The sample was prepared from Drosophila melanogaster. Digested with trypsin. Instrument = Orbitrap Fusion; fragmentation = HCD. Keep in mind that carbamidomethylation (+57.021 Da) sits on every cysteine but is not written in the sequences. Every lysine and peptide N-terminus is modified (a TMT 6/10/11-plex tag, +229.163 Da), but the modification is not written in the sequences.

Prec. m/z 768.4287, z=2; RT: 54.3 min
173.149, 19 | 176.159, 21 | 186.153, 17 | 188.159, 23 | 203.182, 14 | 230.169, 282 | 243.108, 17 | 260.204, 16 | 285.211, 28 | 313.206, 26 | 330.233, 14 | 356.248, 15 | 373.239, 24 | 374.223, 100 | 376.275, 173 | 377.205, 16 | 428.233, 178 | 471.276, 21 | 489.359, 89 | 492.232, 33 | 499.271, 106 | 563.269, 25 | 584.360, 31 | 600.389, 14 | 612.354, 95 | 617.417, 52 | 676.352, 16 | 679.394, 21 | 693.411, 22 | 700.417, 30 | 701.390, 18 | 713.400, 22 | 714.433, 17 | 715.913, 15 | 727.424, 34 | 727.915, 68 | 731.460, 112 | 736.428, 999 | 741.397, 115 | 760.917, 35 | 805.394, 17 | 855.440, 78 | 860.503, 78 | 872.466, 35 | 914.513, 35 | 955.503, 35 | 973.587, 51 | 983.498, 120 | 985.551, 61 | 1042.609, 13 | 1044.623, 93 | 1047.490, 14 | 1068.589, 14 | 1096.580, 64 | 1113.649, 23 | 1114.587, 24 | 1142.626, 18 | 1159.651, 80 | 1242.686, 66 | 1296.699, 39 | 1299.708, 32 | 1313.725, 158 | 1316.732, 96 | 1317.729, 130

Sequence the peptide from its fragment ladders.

Precursor: m/z 768.4287; charge: 2+; neutral mass: 1534.843 Da.

y ions in order from the C-terminus, measured from water plus a proton (19.018):
y1 376.275: +357.257 = K(+229.16)
y2 489.359: +113.084 = L/I
y3 617.417: +128.058 = Q
y4 731.460: +114.043 = N
y5 860.503: +129.043 = E
y6 973.587: +113.084 = L/I
y7 1044.623: +71.036 = A
y8 1159.651: +115.028 = D
Last y -> MH+ (whole peptide): 376.20 = M(+15.99) with the terminal +229.16

b ions read from the N-terminal end; the starting point is a proton (1.007):
b1 377.205: +376.198 = M(+15.99) with the terminal +229.16
b2 492.232: +115.027 = D
b3 563.269: +71.037 = A
b4 676.352: +113.083 = L/I
b5 805.394: +129.042 = E
b7 1047.490: +242.096 = a gap that could be N + Q
What remains between the final b ion and the whole peptide (MH+, less water)? 470.35 = a gap that could be K(+229.16) + L/I

The peptide matched here is M[+15.9949]DALENQLK; its mass is calculated as 1534.843 Da. Caveat: nothing in these steps tells L from I.

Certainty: very strong
Fragment matches: 230.169 (intact tag), 376.275 (y1+), 377.205 (b1+), 428.233 (b2-CH4SO+), 489.359 (y2+), 492.232 (b2+), 499.271 (b3-CH4SO+), 563.269 (b3+), 600.389 (y3-NH3+), 612.354 (b4-CH4SO+), 617.417 (y3+), 676.352 (b4+), 714.433 (y4-NH3+), 731.460 (y4+), 736.428 (prec-CH4SO++), 741.397 (b5-CH4SO+), 805.394 (b5+), 855.440 (b6-CH4SO+), 860.503 (y5+), 973.587 (y6+), 983.498 (b7-CH4SO+), 1044.623 (y7+), 1047.490 (b7+), 1096.580 (b8-CH4SO+), 1142.626 (y8-NH3+), 1159.651 (y8+)